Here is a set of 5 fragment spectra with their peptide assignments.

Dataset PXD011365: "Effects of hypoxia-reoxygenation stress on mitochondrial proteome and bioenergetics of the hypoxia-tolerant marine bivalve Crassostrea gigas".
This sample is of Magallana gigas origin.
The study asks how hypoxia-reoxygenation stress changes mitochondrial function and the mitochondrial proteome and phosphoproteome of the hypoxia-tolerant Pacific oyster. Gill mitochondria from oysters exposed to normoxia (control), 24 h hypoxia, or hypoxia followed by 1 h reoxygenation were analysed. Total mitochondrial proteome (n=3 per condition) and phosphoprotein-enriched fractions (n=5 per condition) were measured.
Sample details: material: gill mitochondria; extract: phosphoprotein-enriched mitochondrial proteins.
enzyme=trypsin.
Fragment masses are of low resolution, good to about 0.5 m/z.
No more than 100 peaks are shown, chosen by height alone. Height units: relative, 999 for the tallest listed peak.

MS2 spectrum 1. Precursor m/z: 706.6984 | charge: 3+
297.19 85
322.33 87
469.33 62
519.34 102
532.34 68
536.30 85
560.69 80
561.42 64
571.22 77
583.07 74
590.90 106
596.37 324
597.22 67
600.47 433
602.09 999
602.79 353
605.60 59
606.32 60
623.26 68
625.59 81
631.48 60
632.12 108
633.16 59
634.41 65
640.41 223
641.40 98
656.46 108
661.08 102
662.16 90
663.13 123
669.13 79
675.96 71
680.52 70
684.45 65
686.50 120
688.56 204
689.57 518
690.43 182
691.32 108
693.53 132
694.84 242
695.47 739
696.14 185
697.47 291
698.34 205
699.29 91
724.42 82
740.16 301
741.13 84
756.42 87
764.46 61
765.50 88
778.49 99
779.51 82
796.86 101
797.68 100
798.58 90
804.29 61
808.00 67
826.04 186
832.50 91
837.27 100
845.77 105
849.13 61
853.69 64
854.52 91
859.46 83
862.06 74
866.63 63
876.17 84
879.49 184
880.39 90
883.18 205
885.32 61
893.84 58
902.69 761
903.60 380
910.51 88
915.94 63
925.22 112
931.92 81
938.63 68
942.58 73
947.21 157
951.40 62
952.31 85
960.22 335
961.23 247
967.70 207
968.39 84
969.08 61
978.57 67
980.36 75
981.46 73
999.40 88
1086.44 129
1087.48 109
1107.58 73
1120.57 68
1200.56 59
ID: QADPNNTGSIGALDAASFLKK [99%]
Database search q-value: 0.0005
Order not shown by the fragments: Q1-A2, P4-N6, A12-L13, A16-K21
Fragment ions: {"693.53": "y6", "764.46": "y7", "879.49": "y8", "532.34": "y10^2", "1120.57": "y11", "661.08": "y13^2", "689.57": "y14^2", "740.16": "y15^2", "902.69": "y18^2", "602.09": "y18^3", "960.22": "y19^2", "640.41": "b6", "885.32": "b9", "297.19": "b3-H2O", "623.26": "b6-NH3", "724.42": "b7-NH3", "641.40": "b6 isotope", "880.39": "y8 isotope"}

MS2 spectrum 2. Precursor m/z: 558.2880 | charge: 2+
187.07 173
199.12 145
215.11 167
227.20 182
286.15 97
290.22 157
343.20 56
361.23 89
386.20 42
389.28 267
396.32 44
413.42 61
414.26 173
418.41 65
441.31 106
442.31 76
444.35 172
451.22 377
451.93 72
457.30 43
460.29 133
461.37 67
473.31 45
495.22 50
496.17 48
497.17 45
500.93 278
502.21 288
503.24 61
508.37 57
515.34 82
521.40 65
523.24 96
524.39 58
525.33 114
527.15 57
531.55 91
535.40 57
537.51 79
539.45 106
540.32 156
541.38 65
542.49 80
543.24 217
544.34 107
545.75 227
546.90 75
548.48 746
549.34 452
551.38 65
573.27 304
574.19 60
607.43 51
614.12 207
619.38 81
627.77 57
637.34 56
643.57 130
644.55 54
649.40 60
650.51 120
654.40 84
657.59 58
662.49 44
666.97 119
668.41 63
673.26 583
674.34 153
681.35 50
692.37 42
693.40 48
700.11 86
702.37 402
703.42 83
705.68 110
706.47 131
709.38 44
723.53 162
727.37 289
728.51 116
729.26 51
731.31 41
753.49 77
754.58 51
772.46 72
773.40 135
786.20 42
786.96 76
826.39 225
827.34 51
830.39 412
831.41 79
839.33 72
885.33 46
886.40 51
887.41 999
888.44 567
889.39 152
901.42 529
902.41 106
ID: DVAGAEALVDR [99%]
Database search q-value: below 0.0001
Source protein: Spectrin alpha chain (CGI_10025721, K1R401)
Organism: Magallana gigas
Order not shown by the fragments: D10-R11
Fragment ions: {"290.22": "y2", "389.28": "y3", "502.21": "y4", "573.27": "y5", "702.37": "y6", "773.40": "y7", "830.39": "y8", "901.42": "y9", "451.22": "y9^2", "500.93": "y10^2", "215.11": "b2", "286.15": "b3", "343.20": "b4", "414.26": "b5", "543.24": "b6", "727.37": "b8", "826.39": "b9", "709.38": "b8-H2O", "187.07": "a2", "386.20": "a5", "503.24": "y4 isotope", "574.19": "y5 isotope", "703.42": "y6 isotope", "728.51": "b8 isotope", "827.34": "b9 isotope", "831.41": "y8 isotope", "902.41": "y9 isotope"}

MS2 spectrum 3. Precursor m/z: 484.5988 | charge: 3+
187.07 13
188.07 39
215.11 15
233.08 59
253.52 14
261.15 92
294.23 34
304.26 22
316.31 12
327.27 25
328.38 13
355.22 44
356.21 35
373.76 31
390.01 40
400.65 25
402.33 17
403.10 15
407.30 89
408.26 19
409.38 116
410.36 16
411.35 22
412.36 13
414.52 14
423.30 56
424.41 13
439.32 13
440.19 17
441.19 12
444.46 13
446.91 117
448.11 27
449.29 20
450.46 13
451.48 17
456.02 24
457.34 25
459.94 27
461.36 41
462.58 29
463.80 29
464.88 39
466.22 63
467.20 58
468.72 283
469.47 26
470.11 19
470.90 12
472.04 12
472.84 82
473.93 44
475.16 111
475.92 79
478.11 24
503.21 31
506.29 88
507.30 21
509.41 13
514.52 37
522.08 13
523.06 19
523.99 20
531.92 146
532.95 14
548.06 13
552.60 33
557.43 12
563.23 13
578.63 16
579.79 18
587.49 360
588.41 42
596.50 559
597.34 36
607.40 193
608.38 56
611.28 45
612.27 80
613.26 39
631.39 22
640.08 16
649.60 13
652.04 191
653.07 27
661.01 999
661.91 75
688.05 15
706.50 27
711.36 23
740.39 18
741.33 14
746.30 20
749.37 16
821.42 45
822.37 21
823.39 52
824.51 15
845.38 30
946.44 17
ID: MEELKDVTVLFK [99%]
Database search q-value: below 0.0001
Source protein: Uncharacterized protein (CGI_10006433, K1RWI1)
Organism: Magallana gigas
Order not shown by the fragments: F11-K12
Fragment ions: {"294.23": "y2", "407.30": "y3", "506.29": "y4", "607.40": "y5", "706.50": "y6", "821.42": "y7", "411.35": "y7^2", "531.92": "y9^2", "596.50": "y10^2", "661.01": "y11^2", "261.15": "b2", "503.21": "b4", "631.39": "b5", "373.76": "b6^2", "845.38": "b7", "423.30": "b7^2", "587.49": "y10-H2O^2", "652.04": "y11-H2O^2", "233.08": "a2", "475.16": "y8^2 or a4", "408.26": "y3 isotope", "507.30": "y4 isotope", "608.38": "y5 isotope", "822.37": "y7 isotope"}

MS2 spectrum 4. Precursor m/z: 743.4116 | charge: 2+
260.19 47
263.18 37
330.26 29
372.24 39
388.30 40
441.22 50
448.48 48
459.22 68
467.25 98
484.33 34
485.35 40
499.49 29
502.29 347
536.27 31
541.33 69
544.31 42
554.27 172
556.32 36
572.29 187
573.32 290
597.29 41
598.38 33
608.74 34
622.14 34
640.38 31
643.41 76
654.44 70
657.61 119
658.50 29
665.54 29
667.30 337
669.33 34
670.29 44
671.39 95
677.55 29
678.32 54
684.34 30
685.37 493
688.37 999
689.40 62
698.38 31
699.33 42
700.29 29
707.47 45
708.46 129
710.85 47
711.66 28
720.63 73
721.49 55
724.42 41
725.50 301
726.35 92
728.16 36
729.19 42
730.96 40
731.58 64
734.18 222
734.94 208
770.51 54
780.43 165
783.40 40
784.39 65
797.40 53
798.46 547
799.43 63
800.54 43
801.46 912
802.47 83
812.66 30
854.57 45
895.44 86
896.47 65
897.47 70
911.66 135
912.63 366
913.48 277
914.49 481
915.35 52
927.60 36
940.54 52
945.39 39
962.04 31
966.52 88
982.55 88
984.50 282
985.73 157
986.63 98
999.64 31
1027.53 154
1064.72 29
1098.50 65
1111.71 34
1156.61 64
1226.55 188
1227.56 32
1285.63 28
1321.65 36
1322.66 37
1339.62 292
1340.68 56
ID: SLEELLLDANQLK [99%]
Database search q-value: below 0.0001
Source protein: Protein lap4 (CGI_10025025, K1QIL3)
Organism: Magallana gigas
Order not shown by the fragments: S1-L2
Fragment ions: {"260.19": "y2", "388.30": "y3", "502.29": "y4", "573.32": "y5", "688.37": "y6", "801.46": "y7", "914.49": "y8", "1027.53": "y9", "1156.61": "y10", "1285.63": "y11", "330.26": "b3", "459.22": "b4", "572.29": "b5", "685.37": "b6", "798.46": "b7", "913.48": "b8", "984.50": "b9", "1098.50": "b10", "1226.55": "b11", "1339.62": "b12", "484.33": "y4-H2O", "485.35": "y4-NH3", "556.32": "y5-NH3", "670.29": "y6-H2O", "671.39": "y6-NH3", "783.40": "y7-H2O", "784.39": "y7-NH3", "897.47": "y8-NH3", "441.22": "b4-H2O", "554.27": "b5-H2O", "667.30": "b6-H2O", "780.43": "b7-H2O", "895.44": "b8-H2O", "966.52": "b9-H2O", "1321.65": "b12-H2O", "1322.66": "b12-NH3", "544.31": "a5", "734.18": "p-H2O^2", "689.40": "y6 isotope", "799.43": "b7 isotope", "802.47": "y7 isotope", "915.35": "y8 isotope", "1227.56": "b11 isotope", "1340.68": "b12 isotope"}

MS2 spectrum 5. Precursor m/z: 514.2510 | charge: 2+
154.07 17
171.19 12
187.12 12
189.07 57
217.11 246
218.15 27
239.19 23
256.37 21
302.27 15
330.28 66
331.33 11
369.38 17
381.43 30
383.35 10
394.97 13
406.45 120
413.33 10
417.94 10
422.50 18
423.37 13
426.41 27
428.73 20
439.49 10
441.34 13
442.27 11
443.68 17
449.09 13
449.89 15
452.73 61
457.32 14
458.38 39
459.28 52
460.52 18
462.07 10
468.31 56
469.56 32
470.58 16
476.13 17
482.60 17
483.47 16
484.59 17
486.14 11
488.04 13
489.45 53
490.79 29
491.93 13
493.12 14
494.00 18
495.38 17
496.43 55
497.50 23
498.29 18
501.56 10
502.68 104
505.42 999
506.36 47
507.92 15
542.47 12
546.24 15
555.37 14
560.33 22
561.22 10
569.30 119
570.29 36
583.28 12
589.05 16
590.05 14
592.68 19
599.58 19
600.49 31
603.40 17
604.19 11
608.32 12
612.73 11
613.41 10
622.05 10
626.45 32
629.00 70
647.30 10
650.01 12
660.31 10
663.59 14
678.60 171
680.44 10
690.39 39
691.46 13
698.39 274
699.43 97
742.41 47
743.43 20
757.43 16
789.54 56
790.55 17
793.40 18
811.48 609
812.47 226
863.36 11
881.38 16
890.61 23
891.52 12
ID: SEIETSYAK [99%]
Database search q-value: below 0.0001
Order not shown by the fragments: S1-E2, S6-K9
Fragment ions: {"468.31": "y4", "569.30": "y5", "698.39": "y6", "811.48": "y7", "406.45": "y7^2", "217.11": "b2", "330.28": "b3", "459.28": "b4", "560.33": "b5", "189.07": "a2", "505.42": "p-H2O^2", "561.22": "b5 isotope", "570.29": "y5 isotope", "699.43": "y6 isotope", "812.47": "y7 isotope"}